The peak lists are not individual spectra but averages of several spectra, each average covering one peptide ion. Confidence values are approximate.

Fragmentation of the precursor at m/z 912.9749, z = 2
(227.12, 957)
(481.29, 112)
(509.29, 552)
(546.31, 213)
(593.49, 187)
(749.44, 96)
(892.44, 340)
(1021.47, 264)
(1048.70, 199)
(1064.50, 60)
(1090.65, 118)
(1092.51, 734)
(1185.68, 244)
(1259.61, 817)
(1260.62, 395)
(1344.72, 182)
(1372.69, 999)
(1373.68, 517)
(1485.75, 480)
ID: Q[-17.0265]AQVVMHDQAPALIIAH (near certain, 99%)
Theoretical neutral mass: 1823.9352 Da
Backbone bonds with an ion: 9 of 16
Organism: Escherichia coli
Peak assignments: 227.12 y2, 481.29 a5, 509.29 b5, 546.31 b10++, 593.49 y11++, 749.44 a7, 892.44 b8, 1048.70 y10, 1185.68 y11, 1259.61 b12, 1260.62 b12 isotope, 1344.72 a13, 1372.69 b13, 1373.68 b13 isotope, 1485.75 b14

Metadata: In terms of species, the sample is from Escherichia coli. Fragmented using HCD. MS2 resolution: low (0.5 m/z tolerance).